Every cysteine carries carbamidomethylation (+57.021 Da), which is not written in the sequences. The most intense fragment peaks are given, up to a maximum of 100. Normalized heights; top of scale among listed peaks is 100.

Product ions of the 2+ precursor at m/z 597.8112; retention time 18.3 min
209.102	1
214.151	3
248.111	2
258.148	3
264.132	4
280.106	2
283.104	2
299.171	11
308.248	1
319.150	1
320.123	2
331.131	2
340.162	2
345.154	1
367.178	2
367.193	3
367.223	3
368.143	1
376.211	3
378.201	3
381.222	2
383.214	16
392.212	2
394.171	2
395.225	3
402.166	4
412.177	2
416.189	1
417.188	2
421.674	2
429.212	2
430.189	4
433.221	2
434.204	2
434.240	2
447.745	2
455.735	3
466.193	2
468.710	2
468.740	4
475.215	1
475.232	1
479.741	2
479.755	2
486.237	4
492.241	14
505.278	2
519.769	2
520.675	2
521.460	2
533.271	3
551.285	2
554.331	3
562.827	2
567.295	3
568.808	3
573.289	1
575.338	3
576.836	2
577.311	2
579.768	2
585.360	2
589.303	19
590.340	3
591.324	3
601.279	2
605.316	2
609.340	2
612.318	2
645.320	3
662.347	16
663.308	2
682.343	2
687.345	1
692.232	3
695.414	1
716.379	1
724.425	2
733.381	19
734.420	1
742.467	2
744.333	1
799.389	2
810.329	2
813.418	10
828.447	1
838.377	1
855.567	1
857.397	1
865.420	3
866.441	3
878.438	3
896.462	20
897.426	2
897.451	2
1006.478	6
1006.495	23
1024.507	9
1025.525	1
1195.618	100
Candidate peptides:
- AVQYAAVNGSSK	secure
Modified residues: none
Molecular formula: C51H83N15O18
Calculated mass: 1193.6041 Da
Intensity explained: 25%
Cleavages seen: 6 of 11
Source protein: Stalk cross-band protein StpA (stpA, A0A0H3CCF8)
Residues: 384-395
Organism: Caulobacter vibrioides
Residues the ladder does not order: A1-V2, A6-V7, G9-K12
Fragment assignments: [(299.171, "b3"), (367.193, "y8^2"), (378.201, "y4"), (434.204, "internal QYAA"), (475.215, "y5-NH3"), (492.241, "y5"), (505.278, "a5"), (533.271, "b5"), (645.320, "y7-NH3"), (662.347, "y7"), (733.381, "y8"), (878.438, "y9-H2O"), (1006.495, "y10-H2O"), (1024.507, "y10")]

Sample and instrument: Species sampled: Caulobacter vibrioides NA1000. Sample details: strain: NA1000; material: whole cells. Proteins were digested with trypsin. The mass spectrometer used for acquisition was timsTOF Pro.